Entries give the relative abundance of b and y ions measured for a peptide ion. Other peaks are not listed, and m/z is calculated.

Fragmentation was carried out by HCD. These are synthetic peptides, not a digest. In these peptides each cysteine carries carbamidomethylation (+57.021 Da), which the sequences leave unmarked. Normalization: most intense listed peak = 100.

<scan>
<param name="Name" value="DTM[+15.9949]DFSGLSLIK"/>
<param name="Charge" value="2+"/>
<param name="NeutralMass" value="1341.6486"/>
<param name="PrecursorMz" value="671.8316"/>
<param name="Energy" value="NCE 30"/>
<productMz>147.113 217.082 260.197 364.117 373.281 460.313 479.144 563.794 573.397 614.318 626.213 630.419 713.245 717.451 864.519 883.350 979.546 1126.581</productMz>
<h>27 15 19 17 10 30 22 24 6 7 7 41 3 100 56 2 87 21</h>
<label>"y1" "b2" "y2" "b3" "y3" "y4" "b4" "y10²⁺" "y5" "y11²⁺" "b5" "y6" "b6" "y7" "y8" "b8" "y9" "y10"</label>
</scan>

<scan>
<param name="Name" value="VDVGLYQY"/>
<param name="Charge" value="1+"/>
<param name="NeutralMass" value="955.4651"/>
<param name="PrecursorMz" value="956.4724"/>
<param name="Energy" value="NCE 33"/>
<productMz>182.081 215.103 310.140 314.171 371.193 473.203 484.277 647.340 775.398</productMz>
<h>12 64 68 31 100 32 81 19 8</h>
<label>"y1" "b2" "y2" "b3" "b4" "y3" "b5" "b6" "b7"</label>
</scan>

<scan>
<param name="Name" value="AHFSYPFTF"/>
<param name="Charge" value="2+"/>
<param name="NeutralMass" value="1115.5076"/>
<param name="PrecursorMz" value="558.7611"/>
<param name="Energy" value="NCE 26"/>
<productMz>166.086 209.103 267.134 352.164 356.172 414.202 425.698 443.204 476.222 511.255 606.267 703.320 850.388</productMz>
<h>100 19 79 35 10 2 4 7 25 12 57 11 73</h>
<label>"y1" "b2" "y2" "b6²⁺" "b3" "y3" "b7²⁺" "b4" "b8²⁺" "y4" "b5" "b6" "b7"</label>
</scan>

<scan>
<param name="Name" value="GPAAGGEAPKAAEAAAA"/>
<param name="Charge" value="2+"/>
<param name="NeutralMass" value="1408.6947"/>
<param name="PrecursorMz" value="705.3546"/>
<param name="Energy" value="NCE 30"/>
<productMz>155.081 161.092 226.119 232.129 297.156 303.166 354.177 411.199 454.235 489.754 540.241 554.275 589.794 611.278 625.312 660.831 799.431 836.426 870.468 907.463 978.500 999.511 1056.532 1107.543 1113.553 1178.580 1184.591 1249.617 1255.628</productMz>
<h>45 56 92 11 70 6 24 13 6 13 30 31 75 68 100 41 47 9 25 20 22 9 26 17 73 30 29 25 12</h>
<label>"b2" "y2" "b3" "y3" "b4" "y4" "b5" "b6" "b11²⁺" "b12²⁺" "b7" "b13²⁺" "b14²⁺" "b8" "b15²⁺" "b16²⁺" "y9" "b10" "y10" "b11" "b12" "y11" "y12" "b13" "y13" "b14" "y14" "b15" "y15"</label>
</scan>

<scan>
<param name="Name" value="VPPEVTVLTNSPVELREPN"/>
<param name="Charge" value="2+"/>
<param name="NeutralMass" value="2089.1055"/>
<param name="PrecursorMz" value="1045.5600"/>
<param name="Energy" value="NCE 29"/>
<productMz>197.128 230.114 423.224 515.257 522.292 623.340 628.341 722.408 835.492 866.486 947.499 953.505 996.026 1040.537 1154.580 1255.628 1368.712 1467.780 1568.828 1667.896 1893.992</productMz>
<h>19 3 23 8 12 15 7 14 10 3 4 15 100 11 14 28 33 12 20 7 20</h>
<label>"b2" "y2" "b4" "y4" "b5" "b6" "y5" "b7" "b8" "b16²⁺" "y17²⁺" "y8" "y18²⁺" "y9" "y10" "y11" "y12" "y13" "y14" "y15" "y17"</label>
</scan>

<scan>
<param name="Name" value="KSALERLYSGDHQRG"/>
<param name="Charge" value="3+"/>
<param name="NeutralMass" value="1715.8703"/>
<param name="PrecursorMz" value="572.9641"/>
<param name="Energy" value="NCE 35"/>
<productMz>216.134 232.140 249.133 343.203 360.199 497.258 594.797 610.817 659.318 669.306 679.347 715.860 743.376 751.379 756.338 794.895 919.402 1032.486</productMz>
<h>9 1 2 4 2 31 4 3 5 3 2 11 4 33 5 100 2 2</h>
<label>"b2" "y2" "y4²⁺" "b6²⁺" "y3" "y4" "y10²⁺" "b11²⁺" "y11²⁺" "y6" "b12²⁺" "y12²⁺" "b13²⁺" "y13²⁺" "y7" "y14²⁺" "y8" "y9"</label>
</scan>